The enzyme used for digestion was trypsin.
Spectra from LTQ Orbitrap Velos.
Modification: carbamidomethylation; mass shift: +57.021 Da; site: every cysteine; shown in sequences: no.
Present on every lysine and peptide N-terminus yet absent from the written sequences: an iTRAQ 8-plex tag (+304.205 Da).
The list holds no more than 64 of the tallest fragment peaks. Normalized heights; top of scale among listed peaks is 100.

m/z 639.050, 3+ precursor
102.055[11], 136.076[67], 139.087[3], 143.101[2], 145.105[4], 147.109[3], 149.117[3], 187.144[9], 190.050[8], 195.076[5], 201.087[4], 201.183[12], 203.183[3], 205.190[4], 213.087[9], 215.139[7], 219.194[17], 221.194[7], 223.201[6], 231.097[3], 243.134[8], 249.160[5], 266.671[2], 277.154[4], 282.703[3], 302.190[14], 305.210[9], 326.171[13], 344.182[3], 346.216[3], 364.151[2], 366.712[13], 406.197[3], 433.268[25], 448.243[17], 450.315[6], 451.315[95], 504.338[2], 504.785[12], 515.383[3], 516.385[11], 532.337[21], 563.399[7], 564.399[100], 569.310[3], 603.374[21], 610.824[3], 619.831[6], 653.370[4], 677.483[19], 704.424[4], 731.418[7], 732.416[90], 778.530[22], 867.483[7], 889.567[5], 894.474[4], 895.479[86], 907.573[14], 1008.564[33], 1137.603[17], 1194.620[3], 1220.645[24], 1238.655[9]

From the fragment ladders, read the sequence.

The precursor ion (m/z 639.050, charge 3+) has a neutral mass of 1914.128 Da.

y series, C-terminal residue first, counted from water plus a proton (19.018):
y1 451.315: +432.297 = K(+304.21)
y2 564.399: +113.084 = L/I
y3 677.483: +113.084 = L/I
y4 778.530: +101.047 = T
y5 907.573: +129.043 = E
Delta mass, final y ion to intact peptide (MH+): 1007.56 = a gap, not read here

b ions read from the N-terminal end; the starting point is a proton (1.007):
b1 433.268: +432.261 = Q with the terminal +304.21
b2 532.337: +99.069 = V
b3 603.374: +71.037 = A
b4 732.416: +129.042 = E
b5 895.479: +163.063 = Y
b6 1008.564: +113.085 = L/I
b7 1137.603: +129.039 = E
b8 1238.655: +101.052 = T
MH+ - H2O - last b ion: 658.47 = a gap, not read here

Matched peptide: QVAEYLETLLK. Calculated mass: 1914.129 Da. The masses do not tell L from I, so that choice is not read from the ladders.

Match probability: 99%
Fragment annotation: {"E immonium": 102.055, "Y immonium": 136.076, "internal TL-CO": 187.144, "internal AE": 201.087, "internal ET-H2O": 213.087, "internal TL": 215.139, "internal ET": 231.097, "internal LE": 243.134, "internal YL-CO": 249.160, "internal YL": 277.154, "y2 2+": 282.703, "intact tag": 305.210, "internal LET-H2O": 326.171, "internal LET": 344.182, "internal AEY": 364.151, "internal EYL": 406.197, "b1": 433.268, "y1": 451.315, "a2": 504.338, "b2": 532.337, "y2": 564.399, "b3": 603.374, "y3": 677.483, "a4": 704.424, "b4": 732.416, "y4": 778.530, "a5": 867.483, "y5-H2O": 889.567, "b5": 895.479, "y5": 907.573, "b6": 1008.564, "b7": 1137.603, "b8-H2O": 1220.645, "b8": 1238.655}